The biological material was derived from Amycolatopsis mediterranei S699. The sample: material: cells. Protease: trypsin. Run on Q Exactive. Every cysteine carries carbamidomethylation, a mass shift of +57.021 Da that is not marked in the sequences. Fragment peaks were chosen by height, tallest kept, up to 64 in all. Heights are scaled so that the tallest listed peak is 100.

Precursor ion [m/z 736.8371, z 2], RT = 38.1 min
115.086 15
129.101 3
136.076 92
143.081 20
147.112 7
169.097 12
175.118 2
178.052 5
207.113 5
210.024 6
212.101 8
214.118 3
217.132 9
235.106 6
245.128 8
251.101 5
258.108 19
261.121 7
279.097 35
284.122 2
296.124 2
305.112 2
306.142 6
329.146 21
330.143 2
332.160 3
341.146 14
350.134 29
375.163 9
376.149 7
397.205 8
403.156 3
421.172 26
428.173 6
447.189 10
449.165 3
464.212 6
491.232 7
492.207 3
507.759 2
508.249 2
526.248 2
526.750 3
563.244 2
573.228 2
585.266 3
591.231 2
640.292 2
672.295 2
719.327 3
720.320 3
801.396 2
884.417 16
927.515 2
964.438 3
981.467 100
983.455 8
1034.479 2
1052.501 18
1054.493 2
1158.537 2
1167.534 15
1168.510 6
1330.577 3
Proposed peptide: AAYDAPFPNESYK (prob. 99%)
Modified residues: none
Calculated monoisotopic mass: 1471.6620 Da
Bond coverage: 9 of 12
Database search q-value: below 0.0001
Order not fixed by the main ion series: F7-P8, S11-Y12
Labelled peaks:
a2	115.086
y1-H2O	129.101
Imm-Y	136.076
b2	143.081
y1	147.112
internal-AP	169.097
internal-AY-CO	207.113
internal-PN	212.101
internal-PF-CO	217.132
internal-AY	235.106
internal-PF	245.128
internal-SY	251.101
internal-YD	279.097
internal-DAP	284.122
b3	306.142
internal-PNE	341.146
internal-AYD	350.134
y3	397.205
b4-H2O	403.156
b4	421.172
internal-PNES	428.173
a5	464.212
y8++	491.232
b5	492.207
y4-H2O	508.249
y4	526.248
y9++	526.750
internal-PFPNE	585.266
y5	640.292
internal-PFPNES	672.295
y6-H2O	719.327
y6-NH3	720.320
y7	884.417
y8-NH3	964.438
y8	981.467
y9-H2O	1034.479
y9	1052.501
y10	1167.534
y11	1330.577